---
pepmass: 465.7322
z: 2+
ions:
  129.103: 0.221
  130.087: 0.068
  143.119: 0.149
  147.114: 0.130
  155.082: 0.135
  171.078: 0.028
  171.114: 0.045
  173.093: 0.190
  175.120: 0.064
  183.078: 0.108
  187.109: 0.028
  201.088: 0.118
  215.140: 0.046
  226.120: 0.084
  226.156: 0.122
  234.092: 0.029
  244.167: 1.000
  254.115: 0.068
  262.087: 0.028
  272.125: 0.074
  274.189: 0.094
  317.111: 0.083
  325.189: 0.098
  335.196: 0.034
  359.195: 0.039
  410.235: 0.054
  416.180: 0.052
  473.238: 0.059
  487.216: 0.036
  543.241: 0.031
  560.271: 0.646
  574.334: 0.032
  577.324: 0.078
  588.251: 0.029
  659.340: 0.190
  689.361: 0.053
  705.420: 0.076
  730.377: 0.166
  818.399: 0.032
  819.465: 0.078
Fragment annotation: 244.167 y2, 560.271 y5, 129.103 y1-H2O, 173.093 a2, 659.340 y6, 730.377 y7, 143.119 internal-AV-CO, 147.114 y1, 226.156 y2-H2O, 201.088 b2, 183.078 b2-H2O, 317.111 internal-SND, 272.125 b3, 130.087 y1-NH3, 254.115 b3-H2O, 473.238 y4, 416.180 internal-VSND, 171.114 internal-AV, 359.195 y3, 543.241 y5-NH3, 187.109 internal-VS
Ranked matches:
1. EAAVSNDPK [secure, 99%]
PTMs: none | Elemental formula: C38H63N11O16 | Neutral mass: 929.450 Da | Order not fixed by the main ion series: E1-A2

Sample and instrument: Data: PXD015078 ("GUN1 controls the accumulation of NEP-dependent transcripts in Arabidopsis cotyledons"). The sample material stems from Arabidopsis thaliana. Sample conditions: strain: Col-0; genotype: wild type; material: seedlings (cotyledons); treatment: lincomycin; time: 6 days after sowing; extract: soluble protein fraction. The digest was prepared with trypsin. MS instrument: Q Exactive.